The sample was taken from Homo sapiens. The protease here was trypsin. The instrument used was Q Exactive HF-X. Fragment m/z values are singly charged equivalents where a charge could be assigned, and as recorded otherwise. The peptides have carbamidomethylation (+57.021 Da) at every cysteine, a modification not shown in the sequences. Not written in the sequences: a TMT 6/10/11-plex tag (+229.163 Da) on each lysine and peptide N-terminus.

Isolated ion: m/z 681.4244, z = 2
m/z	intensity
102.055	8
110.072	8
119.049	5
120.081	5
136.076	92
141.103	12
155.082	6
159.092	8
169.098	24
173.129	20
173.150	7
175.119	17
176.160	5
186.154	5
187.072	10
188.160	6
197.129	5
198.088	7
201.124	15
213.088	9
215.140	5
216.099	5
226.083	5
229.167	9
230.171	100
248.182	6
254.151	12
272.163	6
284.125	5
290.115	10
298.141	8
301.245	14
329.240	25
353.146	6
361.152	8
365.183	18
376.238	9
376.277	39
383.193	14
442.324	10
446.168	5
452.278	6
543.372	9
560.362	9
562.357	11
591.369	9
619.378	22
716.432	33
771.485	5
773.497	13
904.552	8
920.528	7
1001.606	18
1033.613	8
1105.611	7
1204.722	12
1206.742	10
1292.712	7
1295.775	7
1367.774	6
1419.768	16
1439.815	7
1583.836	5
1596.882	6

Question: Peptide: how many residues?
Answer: 8 residues long.

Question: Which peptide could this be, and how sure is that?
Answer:
1. VITVESQK 98%

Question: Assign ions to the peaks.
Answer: imm E 102.055, tag ion 230.171, a1 301.245, b1 329.240, y1 376.277, b2 442.324, b3 543.372, y3 591.369, b5 771.485, y6 920.528, y7 1033.613

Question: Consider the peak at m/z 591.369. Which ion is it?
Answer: mz=591.369; ion=y3; description=the last 3 residues (SQK), charge 1+

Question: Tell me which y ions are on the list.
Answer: y1, y3, y6 and y7.

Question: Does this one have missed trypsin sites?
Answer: There are none.